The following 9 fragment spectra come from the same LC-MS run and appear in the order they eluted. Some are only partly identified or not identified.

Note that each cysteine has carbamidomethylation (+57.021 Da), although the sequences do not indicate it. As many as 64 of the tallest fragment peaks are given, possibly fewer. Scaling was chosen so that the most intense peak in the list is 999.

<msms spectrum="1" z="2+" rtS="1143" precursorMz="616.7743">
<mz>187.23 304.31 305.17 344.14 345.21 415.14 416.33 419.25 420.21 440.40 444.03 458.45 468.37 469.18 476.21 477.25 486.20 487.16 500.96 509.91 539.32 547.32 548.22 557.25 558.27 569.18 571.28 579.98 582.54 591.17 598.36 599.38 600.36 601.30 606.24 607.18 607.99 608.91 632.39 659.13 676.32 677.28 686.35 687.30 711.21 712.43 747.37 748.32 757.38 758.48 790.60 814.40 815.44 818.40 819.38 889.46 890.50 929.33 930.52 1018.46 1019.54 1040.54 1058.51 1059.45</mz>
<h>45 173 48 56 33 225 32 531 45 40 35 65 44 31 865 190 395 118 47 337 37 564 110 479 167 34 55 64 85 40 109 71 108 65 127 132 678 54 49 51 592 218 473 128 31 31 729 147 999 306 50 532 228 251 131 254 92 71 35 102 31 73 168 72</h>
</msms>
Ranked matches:
#1 DVEAAAEAGN(deam)ER (0.95)
Cleavages seen: 10 of 11
Order taken from the database: D1-V2
Marked peaks: a2 187.23, y2 304.31, b3 344.14, b4 415.14, b4 isotope 416.33, y3 419.25, y3 isotope 420.21, b5-H2O 468.37, y4 476.21, y4 isotope 477.25, b5 486.20, b5 isotope 487.16, y10^2+ 509.91, b6-H2O 539.32, y5 547.32, y5 isotope 548.22, b6 557.25, b6 isotope 558.27, precursor-H2O^2+ 607.99, y6 676.32, y6 isotope 677.28, b7 686.35, b7 isotope 687.30, y7 747.37, y7 isotope 748.32, b8 757.38, b8 isotope 758.48, b9 814.40, b9 isotope 815.44, y8 818.40, y8 isotope 819.38, y9 889.46, y9 isotope 890.50, b10 929.33, b10 isotope 930.52, y10 1018.46, y10 isotope 1019.54, b11-H2O 1040.54, b11 1058.51, b11 isotope 1059.45

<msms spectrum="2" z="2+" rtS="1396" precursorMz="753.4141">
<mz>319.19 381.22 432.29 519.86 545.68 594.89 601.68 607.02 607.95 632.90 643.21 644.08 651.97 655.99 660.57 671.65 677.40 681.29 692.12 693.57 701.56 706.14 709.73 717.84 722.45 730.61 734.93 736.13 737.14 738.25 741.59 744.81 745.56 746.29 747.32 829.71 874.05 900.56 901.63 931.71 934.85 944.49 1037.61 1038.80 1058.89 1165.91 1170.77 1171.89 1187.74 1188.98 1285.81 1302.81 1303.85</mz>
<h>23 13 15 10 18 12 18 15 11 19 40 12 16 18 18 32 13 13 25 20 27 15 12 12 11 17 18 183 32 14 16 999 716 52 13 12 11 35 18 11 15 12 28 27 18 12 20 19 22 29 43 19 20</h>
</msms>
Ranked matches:
#1 QLVQHAHFLIN(deam)GK (0.98)
Cleavages seen: 3 of 12
Order taken from the database: Q1-Q4, A6-I10, N11-K13
Marked peaks: y3 319.19, precursor-H2O^2+ 744.81, y8 900.56, y8 isotope 901.63, y9 1037.61, b10 1187.74, b11-NH3 1285.81

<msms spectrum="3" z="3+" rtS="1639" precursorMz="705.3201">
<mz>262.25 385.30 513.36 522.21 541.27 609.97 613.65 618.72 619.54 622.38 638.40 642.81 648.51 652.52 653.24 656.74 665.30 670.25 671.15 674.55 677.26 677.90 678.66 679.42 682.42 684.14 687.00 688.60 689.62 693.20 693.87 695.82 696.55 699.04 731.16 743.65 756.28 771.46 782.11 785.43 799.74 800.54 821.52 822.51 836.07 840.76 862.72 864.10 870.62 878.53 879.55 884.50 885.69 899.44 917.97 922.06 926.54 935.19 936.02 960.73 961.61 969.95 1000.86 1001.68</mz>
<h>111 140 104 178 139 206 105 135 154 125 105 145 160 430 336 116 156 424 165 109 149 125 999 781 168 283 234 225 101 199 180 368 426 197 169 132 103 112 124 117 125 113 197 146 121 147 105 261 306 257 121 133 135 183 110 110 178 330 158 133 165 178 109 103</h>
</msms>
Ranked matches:
#1 IMVKPDSVNDDDMMM(ox)LSR picked at isotope +1 (0.85)
#2 IMVKPDSVNDDDMM(ox)MLSR picked at isotope +1 (0.10)
Cleavages seen: 10 of 17
Order taken from the database: I1-M2, V3-K4, P5-S7, N9-D11, M15-L16
Marked peaks under the best match: y2 262.25, y4 522.21, y10^2+ 622.38, y5 653.24, b12^2+ 665.30, precursor-H2O^3+ 699.04, b7 771.46, y14^2+ 821.52, b8 870.62, y7 899.44, y16^2+ 935.19, b17^2+ 969.95

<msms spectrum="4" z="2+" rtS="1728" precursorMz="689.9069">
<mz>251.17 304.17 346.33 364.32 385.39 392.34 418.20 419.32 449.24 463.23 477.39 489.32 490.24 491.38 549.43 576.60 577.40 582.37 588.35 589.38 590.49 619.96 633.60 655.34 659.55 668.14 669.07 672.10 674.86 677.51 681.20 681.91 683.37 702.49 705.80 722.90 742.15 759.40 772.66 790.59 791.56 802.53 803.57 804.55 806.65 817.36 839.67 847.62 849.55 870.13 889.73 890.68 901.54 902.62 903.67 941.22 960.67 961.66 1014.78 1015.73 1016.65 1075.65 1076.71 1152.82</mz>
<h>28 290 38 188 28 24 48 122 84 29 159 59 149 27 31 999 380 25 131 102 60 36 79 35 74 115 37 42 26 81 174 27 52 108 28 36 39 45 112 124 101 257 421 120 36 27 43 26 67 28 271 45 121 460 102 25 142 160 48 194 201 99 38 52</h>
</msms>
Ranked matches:
#1 ILHLVTLVAN(deam)ER (0.95)
Cleavages seen: 10 of 11
Order taken from the database: E11-R12
Marked peaks: y2 304.17, b3-H2O 346.33, b3 364.32, y3 419.32, b4 477.39, y4 490.24, y4 isotope 491.38, b5 576.60, y5 589.38, y11^2+ 633.60, b6-H2O 659.55, b6 677.51, precursor-H2O^2+ 681.20, y6 702.49, b7-H2O 772.66, b7 790.59, y7 803.57, y7 isotope 804.55, b8 889.73, b8 isotope 890.68, y8 902.62, y8 isotope 903.67, b9 960.67, y9 1015.73, b10 1075.65, b10 isotope 1076.71, y10 1152.82

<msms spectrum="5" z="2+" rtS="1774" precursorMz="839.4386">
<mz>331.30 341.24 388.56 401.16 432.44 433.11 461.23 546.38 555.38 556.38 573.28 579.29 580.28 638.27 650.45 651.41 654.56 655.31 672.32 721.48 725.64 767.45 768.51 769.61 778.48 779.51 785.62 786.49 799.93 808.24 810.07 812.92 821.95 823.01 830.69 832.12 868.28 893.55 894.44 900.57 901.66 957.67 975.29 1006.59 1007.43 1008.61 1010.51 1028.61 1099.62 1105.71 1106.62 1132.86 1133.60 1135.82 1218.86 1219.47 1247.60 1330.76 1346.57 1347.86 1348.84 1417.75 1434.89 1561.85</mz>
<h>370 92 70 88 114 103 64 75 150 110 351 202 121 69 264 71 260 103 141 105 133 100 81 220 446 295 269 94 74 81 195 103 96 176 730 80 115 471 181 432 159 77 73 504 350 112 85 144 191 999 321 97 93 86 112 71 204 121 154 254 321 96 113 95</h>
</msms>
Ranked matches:
#1 TETQIVIN(deam)GAAFTSPK (0.99)
Cleavages seen: 10 of 15
Order taken from the database: T1-Q4, F12-T13, P15-K16
Marked peaks: y3 331.30, y4 or a4 432.44, b5-H2O 555.38, b5 573.28, y5 579.29, y6 650.45, y6 isotope 651.41, b6-H2O 654.56, b6 672.32, y7 721.48, b7-H2O 767.45, y8 778.48, b7 785.62, b7 isotope 786.49, precursor-H2O^2+ 830.69, y9 893.55, y9 isotope 894.44, b8 900.57, b8 isotope 901.66, b9 957.67, y10 1006.59, y10 isotope 1007.43, b10-H2O 1010.51, b10 1028.61, b11 1099.62, y11 1105.71, y11 isotope 1106.62, y12 1218.86, b13-NH3 1330.76, b13 1347.86, b14-NH3 1417.75, b14 1434.89

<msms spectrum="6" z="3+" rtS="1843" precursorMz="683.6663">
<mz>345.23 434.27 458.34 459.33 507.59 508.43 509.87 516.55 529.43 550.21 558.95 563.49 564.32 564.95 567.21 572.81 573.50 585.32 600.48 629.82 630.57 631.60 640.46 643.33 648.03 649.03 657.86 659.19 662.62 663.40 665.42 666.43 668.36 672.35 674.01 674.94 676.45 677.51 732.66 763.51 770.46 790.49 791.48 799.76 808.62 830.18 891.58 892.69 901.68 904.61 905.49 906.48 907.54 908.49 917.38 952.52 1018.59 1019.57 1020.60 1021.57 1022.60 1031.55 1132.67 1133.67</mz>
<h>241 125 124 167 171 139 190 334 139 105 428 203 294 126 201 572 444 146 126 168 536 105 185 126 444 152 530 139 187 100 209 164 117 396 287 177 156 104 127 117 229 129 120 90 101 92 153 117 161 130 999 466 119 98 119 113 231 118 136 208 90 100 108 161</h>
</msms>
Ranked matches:
#1 AGHYGVGQFNINN(deam)LEWTK (0.65)
#2 AGHYGVGQFNIN(deam)NLEWTK (0.30)
Marked peaks under the best match: y3 434.27, b9^2+ 459.33, b10^2+ 516.55, y4 563.49, y9^2+ or b6-H2O 567.21, b11^2+ 572.81, b6 585.32, b12^2+ 629.82, y10^2+ 640.46, y5 676.45, b8 770.46, b15^2+ 808.62, b16^2+ 901.68, y7 905.49, y7 isotope 906.48, b9 917.38, y8 1018.59, y8 isotope 1019.57, b10 1031.55, y9 1132.67

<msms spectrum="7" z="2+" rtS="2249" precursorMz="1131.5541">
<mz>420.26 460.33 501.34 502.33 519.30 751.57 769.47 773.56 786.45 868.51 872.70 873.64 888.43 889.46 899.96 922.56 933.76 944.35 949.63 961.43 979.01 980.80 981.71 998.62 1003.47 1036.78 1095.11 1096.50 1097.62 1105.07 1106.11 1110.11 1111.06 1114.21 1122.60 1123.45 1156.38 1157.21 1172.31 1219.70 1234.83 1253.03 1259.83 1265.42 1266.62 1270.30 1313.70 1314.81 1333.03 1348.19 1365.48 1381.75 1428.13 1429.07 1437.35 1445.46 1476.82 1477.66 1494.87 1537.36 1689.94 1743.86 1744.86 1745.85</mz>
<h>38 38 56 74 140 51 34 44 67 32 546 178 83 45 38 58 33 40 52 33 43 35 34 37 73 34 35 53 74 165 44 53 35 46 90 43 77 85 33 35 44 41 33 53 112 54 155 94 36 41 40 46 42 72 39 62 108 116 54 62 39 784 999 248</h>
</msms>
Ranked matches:
#1 SNFAVPGLYFYDN(deam)DVVEIAK (0.85)
Cleavages seen: 9 of 19
Order taken from the database: S1-A4, P6-L8, D14-V16, E17-K20
Marked peaks: b4 420.26, y4 460.33, b5-H2O 501.34, b5-NH3 502.33, b5 519.30, b8-NH3 769.47, y7 773.56, b8 786.45, y15^2+ 872.70, y8 888.43, y8 isotope 889.46, b9 949.63, y9 1003.47, b10 1096.50, precursor-H2O^2+ 1122.60, b11 1259.83, y11 1313.70, y11 isotope 1314.81, y12 1476.82, y12 isotope 1477.66, y15 1743.86, y15 isotope 1744.86

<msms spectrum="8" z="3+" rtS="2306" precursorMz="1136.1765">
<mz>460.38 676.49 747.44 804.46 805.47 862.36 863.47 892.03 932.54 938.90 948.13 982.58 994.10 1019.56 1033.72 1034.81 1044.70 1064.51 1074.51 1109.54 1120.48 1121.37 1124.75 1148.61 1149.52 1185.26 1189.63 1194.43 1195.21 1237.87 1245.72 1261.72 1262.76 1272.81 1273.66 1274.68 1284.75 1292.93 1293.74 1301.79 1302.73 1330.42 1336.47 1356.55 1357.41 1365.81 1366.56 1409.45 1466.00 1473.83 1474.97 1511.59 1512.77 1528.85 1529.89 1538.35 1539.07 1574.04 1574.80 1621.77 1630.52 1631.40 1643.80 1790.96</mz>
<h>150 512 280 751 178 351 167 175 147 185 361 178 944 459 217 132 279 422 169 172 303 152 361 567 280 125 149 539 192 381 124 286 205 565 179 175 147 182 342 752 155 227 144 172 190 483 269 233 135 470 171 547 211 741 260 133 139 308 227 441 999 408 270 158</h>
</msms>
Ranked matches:
#1 DVAEDKGFPDDGSADDFISYIESQGASEEALK picked at isotope +1 (0.99)
Cleavages seen: 16 of 31
Order taken from the database: D1-F8, P9-D10, G12-I18, S19-Y20
Marked peaks: y4 460.38, y6 676.49, y7 747.44, y8 804.46, y8 isotope 805.47, b8 862.36, b8 isotope 863.47, y9 932.54, b18-H2O^2+ 938.90, b18^2+ 948.13, b19-H2O^2+ 982.58, y10 1019.56, b10 1074.51, y11 1148.61, y11 isotope 1149.52, b22-H2O^2+ 1185.26, b11 1189.63, b22^2+ 1194.43, b23^2+ 1237.87, y12 1261.72, y12 isotope 1262.76, y24^2+ 1272.81, b24^2+ 1301.79, b25^2+ 1330.42, b26-H2O^2+ 1356.55, b26^2+ 1365.81, b27^2+ 1409.45, b28^2+ 1473.83, y14 1511.59, y14 isotope 1512.77, b29^2+ 1538.35, b30^2+ 1574.04, b31^2+ 1630.52

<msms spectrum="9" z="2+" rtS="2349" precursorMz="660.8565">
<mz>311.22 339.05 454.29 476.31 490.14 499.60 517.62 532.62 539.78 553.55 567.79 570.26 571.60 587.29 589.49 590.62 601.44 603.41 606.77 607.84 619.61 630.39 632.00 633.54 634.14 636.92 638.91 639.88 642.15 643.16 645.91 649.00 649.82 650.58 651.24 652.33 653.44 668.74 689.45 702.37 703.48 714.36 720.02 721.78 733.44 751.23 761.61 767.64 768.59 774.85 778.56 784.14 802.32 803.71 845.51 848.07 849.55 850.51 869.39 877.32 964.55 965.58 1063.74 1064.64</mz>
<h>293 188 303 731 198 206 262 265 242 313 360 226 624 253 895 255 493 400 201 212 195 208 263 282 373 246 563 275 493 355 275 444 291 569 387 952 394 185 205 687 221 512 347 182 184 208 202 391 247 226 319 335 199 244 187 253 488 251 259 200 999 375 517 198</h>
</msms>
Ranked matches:
#1 EGAVDFILN(deam)TLK (0.95)
Cleavages seen: 7 of 11
Order taken from the database: E1-G2, N9-K12
Marked peaks: b5-H2O 454.29, y4 476.31, y9^2+ 532.62, y10^2+ 567.79, y5 589.49, y5 isotope 590.62, precursor-H2O^2+ 652.33, y6 702.37, y6 isotope 703.48, b8 845.51, y7 849.55, y7 isotope 850.51, y8 964.55, y8 isotope 965.58, y9 1063.74, y9 isotope 1064.64

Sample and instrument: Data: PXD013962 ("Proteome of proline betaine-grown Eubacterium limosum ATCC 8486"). Source species: Eubacterium limosum. The sample: strain: ATCC 8486; material: cells; medium: defined medium with 50 mM proline betaine; treatment: growth substrate proline betaine. Enzyme: trypsin. The instrument in this experiment was Orbitrap Fusion. MS2 resolution: low (0.5 m/z tolerance).